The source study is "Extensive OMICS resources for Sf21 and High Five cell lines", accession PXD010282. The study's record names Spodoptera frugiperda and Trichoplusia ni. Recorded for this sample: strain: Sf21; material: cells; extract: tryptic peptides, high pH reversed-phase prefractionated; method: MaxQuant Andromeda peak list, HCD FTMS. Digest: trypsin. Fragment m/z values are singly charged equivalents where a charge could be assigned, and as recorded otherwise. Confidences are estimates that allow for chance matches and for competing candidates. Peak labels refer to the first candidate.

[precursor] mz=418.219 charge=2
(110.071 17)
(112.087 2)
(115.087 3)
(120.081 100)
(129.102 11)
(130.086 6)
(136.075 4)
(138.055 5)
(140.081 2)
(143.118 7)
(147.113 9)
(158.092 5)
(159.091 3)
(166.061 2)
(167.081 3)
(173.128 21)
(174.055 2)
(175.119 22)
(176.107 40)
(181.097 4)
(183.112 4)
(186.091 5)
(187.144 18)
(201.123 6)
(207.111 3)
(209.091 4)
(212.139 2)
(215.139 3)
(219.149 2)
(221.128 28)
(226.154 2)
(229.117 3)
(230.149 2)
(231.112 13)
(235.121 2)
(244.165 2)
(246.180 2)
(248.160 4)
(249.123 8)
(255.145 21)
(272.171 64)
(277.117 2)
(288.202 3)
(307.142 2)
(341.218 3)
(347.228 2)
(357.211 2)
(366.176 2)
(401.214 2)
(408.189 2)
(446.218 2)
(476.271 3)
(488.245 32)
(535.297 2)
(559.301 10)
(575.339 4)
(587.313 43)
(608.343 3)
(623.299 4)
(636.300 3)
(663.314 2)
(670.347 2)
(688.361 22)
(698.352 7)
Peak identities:
y1	175.119
y2	272.171
y3	401.214
y4	488.245
y5	587.313
y6	688.361
b2	249.123
y1-NH3	158.092
y2-NH3	255.145
y6-H2O	670.347
b2-H2O	231.112
a2	221.128
internal TV-CO	173.128
internal TV-H2O	183.112
internal TV	201.123
immonium R-NH3	112.087
immonium F	120.081
Best candidate: FTVSEPR (confident, 99%)
PTMs: none
Calculated monoisotopic mass: 834.4236 Da
Matched intensity: 63%
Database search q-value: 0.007
Precursor neutral mass: 834.423 Da